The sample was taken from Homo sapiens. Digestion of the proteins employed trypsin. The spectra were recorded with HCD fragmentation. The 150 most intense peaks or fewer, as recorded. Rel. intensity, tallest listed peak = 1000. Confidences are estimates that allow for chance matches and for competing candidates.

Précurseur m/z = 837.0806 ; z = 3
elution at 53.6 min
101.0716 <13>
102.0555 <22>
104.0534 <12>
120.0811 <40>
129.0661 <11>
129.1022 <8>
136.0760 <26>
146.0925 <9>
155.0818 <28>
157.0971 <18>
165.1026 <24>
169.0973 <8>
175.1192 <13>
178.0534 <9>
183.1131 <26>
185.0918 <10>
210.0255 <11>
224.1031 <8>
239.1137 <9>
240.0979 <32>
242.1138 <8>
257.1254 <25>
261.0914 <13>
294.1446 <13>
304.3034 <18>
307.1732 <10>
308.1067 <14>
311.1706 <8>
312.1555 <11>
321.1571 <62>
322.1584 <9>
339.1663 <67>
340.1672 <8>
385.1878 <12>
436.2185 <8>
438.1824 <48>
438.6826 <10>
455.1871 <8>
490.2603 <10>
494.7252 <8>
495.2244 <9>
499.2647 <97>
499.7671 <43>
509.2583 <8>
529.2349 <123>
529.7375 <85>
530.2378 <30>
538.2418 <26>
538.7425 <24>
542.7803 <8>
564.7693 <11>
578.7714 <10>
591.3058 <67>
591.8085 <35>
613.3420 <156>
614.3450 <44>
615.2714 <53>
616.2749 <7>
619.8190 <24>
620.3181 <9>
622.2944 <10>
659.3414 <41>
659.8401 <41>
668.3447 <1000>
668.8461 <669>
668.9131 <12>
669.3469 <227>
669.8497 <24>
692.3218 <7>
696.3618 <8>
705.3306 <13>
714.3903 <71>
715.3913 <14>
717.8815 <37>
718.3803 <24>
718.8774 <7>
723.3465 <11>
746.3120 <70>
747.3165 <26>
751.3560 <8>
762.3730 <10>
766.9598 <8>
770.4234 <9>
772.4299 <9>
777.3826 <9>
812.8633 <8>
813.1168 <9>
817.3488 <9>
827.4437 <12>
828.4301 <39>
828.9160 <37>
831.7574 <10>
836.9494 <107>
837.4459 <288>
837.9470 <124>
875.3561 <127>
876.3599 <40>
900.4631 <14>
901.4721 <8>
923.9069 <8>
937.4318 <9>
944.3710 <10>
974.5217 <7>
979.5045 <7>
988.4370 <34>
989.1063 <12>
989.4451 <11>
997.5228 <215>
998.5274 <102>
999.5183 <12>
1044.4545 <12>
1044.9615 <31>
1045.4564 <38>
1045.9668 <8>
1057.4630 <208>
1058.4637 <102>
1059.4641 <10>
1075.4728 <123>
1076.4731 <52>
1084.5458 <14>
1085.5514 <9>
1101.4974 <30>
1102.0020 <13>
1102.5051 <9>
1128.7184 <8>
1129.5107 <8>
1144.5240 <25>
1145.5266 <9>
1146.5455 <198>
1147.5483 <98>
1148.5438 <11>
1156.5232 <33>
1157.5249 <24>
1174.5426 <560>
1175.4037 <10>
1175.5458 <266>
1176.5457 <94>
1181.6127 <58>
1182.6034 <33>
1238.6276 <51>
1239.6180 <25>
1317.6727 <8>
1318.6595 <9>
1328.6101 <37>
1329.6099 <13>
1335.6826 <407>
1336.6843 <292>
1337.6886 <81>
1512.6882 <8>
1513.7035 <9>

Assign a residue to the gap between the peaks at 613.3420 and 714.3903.
Measured gap 101.0483 versus residue mass 101.0477: a match to threonine (T).

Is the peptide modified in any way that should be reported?
Modifications to report: none.

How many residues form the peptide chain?
The peptide is 23 residues long.

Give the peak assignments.
101.0716 Q immonium, 102.0555 E immonium, 104.0534 M immonium, 155.0818 int(PG), 157.0971 int(PS-CO), 169.0973 int(PA), 175.1192 y1, 185.0918 int(PS), 224.1031 int(GPS-H2O), 242.1138 int(GPS), 261.0914 int(EM), 307.1732 y6²⁺, 339.1663 int(PGPS), 340.1672 int(PGPS)+i, 385.1878 int(PWT), 436.2185 int(PGPSP), 438.1824 b7²⁺, 438.6826 b7²⁺+i, 490.2603 y9-H2O²⁺, 494.7252 b8²⁺, 495.2244 b8²⁺+i, 499.2647 y9²⁺, 499.7671 y9²⁺+i, 529.2349 b9-H2O²⁺, 529.7375 b9-H2O²⁺+i, 530.2378 b9-H2O²⁺+2i, 538.2418 b9²⁺, 538.7425 b9²⁺+i, 542.7803 y10²⁺, 578.7714 b10-H2O²⁺, 591.3058 y11²⁺, 591.8085 y11²⁺+i, 613.3420 y6, 614.3450 y6+i, 615.2714 b5, 616.2749 b5+i, 619.8190 y12²⁺, 620.3181 y12²⁺+i, 622.2944 int(PGPSPW), 659.3414 y13-H2O²⁺, 659.8401 y13-H2O²⁺+i, 668.3447 y13²⁺, 668.8461 y13²⁺+i, 669.3469 y13²⁺+2i, 669.8497 y13²⁺+3i, 714.3903 y7, 715.3913 y7+i, 717.8815 y14²⁺, 718.3803 y14²⁺+i, 718.8774 y14²⁺+2i, 746.3120 b6, 747.3165 b6+i, 875.3561 b7, 876.3599 b7+i, 900.4631 y8, 901.4721 y8+i, 979.5045 y9-H2O, 988.4370 b8, 989.4451 b8+i, 997.5228 y9, 998.5274 y9+i, 1057.4630 b9-H2O, 1058.4637 b9-H2O+i, 1059.4641 b9-H2O+2i, 1075.4728 b9, 1076.4731 b9+i, 1084.5458 y10, 1085.5514 y10+i, 1146.5455 a10, 1147.5483 a10+i, 1148.5438 a10+2i, 1156.5232 b10-H2O, 1157.5249 b10-H2O+i, 1174.5426 b10, 1175.5458 b10+i, 1176.5457 b10+2i, 1181.6127 y11, 1238.6276 y12, 1317.6727 y13-H2O, 1318.6595 y13-NH3, 1328.6101 b12, 1329.6099 b12+i, 1335.6826 y13, 1336.6843 y13+i, 1337.6886 y13+2i, 1512.6882 b14, 1513.7035 b14+i

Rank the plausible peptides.
REEAEMELSVPGPSPWTPAAQAR
Assignment confidence: 0.99
Runners-up: none in contention

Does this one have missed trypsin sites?
1 in total, after R1.

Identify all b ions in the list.
b5, b6, b7, b8, b9, b10, b12 and b14.

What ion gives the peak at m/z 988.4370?
The ion at m/z 988.4370 is b8, corresponding to the first 8 residues (REEAEMEL), charge 1+.

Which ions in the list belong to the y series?
y1, y6, y7, y8, y9, y10, y11, y12, y13 and y14.